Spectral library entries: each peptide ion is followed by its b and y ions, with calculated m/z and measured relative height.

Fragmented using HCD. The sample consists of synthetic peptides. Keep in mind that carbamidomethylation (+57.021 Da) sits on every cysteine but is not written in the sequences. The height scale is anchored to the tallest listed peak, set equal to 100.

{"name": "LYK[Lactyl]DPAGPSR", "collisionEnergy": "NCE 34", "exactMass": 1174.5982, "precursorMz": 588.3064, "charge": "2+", "MZ": [175.119, 277.155, 292.661, 359.204, 416.225, 477.271, 487.262, 531.764, 584.315, 592.298, 689.350, 699.342, 899.458, 1062.521], "int": [68, 7, 4, 3, 8, 6, 6, 4, 100, 4, 7, 24, 51, 6], "label": ["y1", "b2", "y6++", "y3", "y4", "b3", "y5", "y9++", "y6", "b4", "b5", "y7", "y8", "y9"]}

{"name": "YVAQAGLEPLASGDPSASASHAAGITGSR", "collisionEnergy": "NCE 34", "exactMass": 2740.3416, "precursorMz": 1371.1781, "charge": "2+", "MZ": [175.119, 263.139, 334.176, 420.220, 462.235, 590.326, 661.363, 732.400, 869.459, 956.491, 1369.682, 1541.730, 1628.762, 1909.936], "int": [7, 19, 11, 8, 7, 8, 14, 10, 13, 10, 100, 9, 6, 11], "label": ["y1", "b2", "b3", "y4", "b4", "y6", "y7", "y8", "y9", "y10", "y15", "y17", "y18", "y21"]}

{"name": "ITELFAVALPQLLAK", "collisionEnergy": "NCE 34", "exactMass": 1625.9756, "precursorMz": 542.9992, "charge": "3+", "MZ": [147.113, 215.139, 218.150, 331.234, 335.218, 344.182, 444.318, 457.266, 572.377, 669.429, 675.371, 774.440, 782.513, 845.477, 853.551], "int": [6, 13, 9, 7, 24, 10, 10, 2, 4, 100, 14, 6, 9, 2, 17], "label": ["y1", "b2", "y2", "y3", "y6++", "b3", "y4", "b4", "y5", "y6", "b6", "b7", "y7", "b8", "y8"]}